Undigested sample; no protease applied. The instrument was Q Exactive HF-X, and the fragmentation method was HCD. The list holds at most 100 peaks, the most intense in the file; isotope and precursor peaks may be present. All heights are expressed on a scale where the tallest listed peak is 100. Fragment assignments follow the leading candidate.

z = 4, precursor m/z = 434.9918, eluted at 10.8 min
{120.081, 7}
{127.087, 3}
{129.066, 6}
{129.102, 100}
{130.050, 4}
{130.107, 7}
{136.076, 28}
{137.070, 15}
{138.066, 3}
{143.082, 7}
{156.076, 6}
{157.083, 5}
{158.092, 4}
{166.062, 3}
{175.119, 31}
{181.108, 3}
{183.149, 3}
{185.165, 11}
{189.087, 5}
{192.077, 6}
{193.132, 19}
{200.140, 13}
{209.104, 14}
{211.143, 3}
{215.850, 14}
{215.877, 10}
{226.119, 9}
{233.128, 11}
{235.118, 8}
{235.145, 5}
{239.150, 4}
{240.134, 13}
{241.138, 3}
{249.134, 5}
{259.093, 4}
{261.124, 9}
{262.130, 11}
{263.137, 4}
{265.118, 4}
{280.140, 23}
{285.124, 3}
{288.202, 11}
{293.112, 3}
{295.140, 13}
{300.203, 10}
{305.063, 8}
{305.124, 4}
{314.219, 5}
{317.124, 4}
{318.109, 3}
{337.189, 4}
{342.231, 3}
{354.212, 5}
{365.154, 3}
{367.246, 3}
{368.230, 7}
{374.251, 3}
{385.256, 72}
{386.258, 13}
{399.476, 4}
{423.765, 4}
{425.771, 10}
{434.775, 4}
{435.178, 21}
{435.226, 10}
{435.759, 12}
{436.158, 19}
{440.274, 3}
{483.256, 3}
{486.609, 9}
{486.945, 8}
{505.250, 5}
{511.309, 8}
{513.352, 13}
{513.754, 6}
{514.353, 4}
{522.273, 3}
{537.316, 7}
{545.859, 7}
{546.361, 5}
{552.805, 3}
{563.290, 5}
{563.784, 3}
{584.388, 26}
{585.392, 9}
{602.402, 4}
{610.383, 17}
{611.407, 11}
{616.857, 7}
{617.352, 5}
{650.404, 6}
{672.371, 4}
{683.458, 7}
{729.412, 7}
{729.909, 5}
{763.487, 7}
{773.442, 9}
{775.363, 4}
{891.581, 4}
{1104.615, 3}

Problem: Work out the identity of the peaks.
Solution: {"175.119": "y(1)+ +R", "288.202": "y(2)+ +L", "385.256": "y(3)+ +P", "193.132": "y(3)++", "513.352": "y(4)+ +K", "584.388": "y(5)+ +A", "683.458": "y(6)+ +V", "342.231": "y(6)++", "423.765": "y(7)++ +Y", "1104.615": "y(9)+ +EE", "552.805": "y(9)++", "616.857": "y(10)++ +K", "729.412": "y(12)++ +PQ", "486.609": "y(12)+++", "399.476": "y(13)++++ +H", "143.082": "b(2)+ +AA", "280.140": "b(3)+ +H", "505.250": "b(5)+ +PQ", "158.092": "y(1)-NH3+", "367.246": "y(3)-H2O+", "368.230": "y(3)-NH3+", "672.371": "y(11)-NH3++", "262.130": "b(3)-H2O+", "354.212": "int(PQK)", "483.256": "int(PQKE)", "775.363": "int(PQKEEY)", "136.076": "imm Y", "386.258": "y(3)+ M+1", "486.945": "y(12)+++ M+1", "514.353": "y(4)+ M+1", "585.392": "y(5)+ M+1", "729.909": "y(12)++ M+1"}

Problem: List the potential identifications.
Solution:
1. AAHPQKEEYVAKPLR, probability 0.99